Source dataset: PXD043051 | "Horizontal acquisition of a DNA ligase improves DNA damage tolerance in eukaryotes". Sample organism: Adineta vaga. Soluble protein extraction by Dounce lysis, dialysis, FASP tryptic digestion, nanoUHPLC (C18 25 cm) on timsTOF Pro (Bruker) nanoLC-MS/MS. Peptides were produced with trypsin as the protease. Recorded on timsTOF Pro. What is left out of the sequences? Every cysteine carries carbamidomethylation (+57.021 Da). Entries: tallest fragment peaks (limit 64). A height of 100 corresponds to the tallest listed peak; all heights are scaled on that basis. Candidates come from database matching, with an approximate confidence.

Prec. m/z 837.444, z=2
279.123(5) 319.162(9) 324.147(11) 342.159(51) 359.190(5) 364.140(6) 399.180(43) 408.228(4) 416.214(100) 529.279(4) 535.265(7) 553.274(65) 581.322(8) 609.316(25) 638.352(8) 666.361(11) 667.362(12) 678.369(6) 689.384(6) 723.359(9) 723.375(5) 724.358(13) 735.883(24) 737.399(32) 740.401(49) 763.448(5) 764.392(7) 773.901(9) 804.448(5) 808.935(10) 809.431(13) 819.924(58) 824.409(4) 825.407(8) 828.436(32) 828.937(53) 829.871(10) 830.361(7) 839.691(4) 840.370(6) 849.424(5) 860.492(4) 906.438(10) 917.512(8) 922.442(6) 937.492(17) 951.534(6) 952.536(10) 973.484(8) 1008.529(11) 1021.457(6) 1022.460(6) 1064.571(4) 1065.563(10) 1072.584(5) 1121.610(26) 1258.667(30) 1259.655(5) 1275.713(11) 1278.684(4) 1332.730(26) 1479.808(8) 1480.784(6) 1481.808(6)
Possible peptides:
- GHFGPINTIAIHPDGK (near certain)
PTMs: none; Elemental formula: C76H116N22O21; Share of listed intensity explained: 73%; Bond coverage: 14 of 15; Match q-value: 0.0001; Residues whose order the peaks leave open: P5-I6
Fragment ions:
319.162: y(3)+
324.147: b(3)-H2O+
342.159: b(3)+
399.180: b(4)+
416.214: y(4)+
535.265: y(5)-H2O+
553.274: y(5)+
581.322: y(11)-NH3++
609.316: b(6)+
638.352: y(12)++
666.361: y(6)+
678.369: b(13)++
723.359: b(7)+
735.883: b(14)++
737.399: y(7)+
740.401: y(14)++
764.392: b(15)++
808.935: y(15)++
809.431: y(15)++ iso1
824.409: b(8)+
828.436: precursor-H2O++
828.937: precursor-NH3++
937.492: b(9)+
951.534: y(9)+
1008.529: b(10)+
1065.563: y(10)+
1121.610: b(11)+
1258.667: b(12)+
1275.713: y(12)+
1332.730: y(13)+
1479.808: y(14)+